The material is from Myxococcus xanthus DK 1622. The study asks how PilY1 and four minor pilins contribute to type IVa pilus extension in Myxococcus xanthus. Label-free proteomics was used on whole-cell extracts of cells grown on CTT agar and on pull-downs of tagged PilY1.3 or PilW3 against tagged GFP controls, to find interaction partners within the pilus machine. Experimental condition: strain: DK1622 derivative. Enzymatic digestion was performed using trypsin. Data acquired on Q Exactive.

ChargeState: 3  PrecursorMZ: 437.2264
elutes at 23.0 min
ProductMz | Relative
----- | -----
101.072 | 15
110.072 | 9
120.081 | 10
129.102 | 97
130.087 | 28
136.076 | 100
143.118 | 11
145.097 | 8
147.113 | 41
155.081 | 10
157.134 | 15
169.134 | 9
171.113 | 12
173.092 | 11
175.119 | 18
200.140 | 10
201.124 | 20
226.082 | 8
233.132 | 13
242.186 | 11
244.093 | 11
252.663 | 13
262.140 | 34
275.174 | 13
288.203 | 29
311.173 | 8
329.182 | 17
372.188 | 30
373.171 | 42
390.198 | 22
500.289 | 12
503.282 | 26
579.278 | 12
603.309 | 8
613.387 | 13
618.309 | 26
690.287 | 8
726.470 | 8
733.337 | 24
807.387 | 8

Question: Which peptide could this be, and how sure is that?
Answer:
1. LKATYDDLQDK	99%

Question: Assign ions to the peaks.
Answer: 136.076 = imm. Y, 129.102 = y1-H2O, 373.171 = y3-NH3, 147.113 = y1, 262.140 = y2, 372.188 = y3-H2O, 130.087 = y1-NH3, 618.309 = y5, 503.282 = y4, 733.337 = y6, 390.198 = y3, 101.072 = imm. Q, 173.092 = int(AT), 244.093 = int(QD), 242.186 = b2, 155.081 = int(AT-H2O), 200.140 = int(KA), 145.097 = int(AT-CO), 807.387 = b7

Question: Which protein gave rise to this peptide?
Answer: Chemotaxis MotB protein (MXAN_7037, Q1CWS3), residues 113 to 123.

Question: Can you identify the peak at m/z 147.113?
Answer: m/z: 147.113 | Ion: y1 | Description: the last residue (K), charge 1+